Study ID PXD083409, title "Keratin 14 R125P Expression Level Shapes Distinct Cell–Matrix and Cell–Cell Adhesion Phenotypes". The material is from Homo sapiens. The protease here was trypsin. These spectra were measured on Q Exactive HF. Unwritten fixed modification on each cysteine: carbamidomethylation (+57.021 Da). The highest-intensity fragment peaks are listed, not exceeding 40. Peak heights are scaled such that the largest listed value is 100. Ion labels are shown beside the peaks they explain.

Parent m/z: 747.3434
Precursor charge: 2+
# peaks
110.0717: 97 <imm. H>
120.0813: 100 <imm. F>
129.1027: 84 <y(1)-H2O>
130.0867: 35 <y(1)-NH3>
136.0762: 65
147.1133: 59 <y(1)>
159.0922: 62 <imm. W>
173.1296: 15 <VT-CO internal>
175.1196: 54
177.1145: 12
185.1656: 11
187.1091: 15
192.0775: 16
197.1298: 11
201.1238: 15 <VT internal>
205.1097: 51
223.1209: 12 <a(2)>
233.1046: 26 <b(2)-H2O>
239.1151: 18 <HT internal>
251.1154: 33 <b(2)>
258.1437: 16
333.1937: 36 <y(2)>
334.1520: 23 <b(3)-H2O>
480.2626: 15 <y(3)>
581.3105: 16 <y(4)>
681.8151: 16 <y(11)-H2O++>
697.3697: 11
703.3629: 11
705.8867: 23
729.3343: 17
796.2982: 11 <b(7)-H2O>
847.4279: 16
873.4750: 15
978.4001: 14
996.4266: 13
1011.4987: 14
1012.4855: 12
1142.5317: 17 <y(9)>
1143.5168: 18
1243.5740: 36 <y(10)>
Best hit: (ac)-AHTMTDDVTFWK
Confidence: favoured, 80%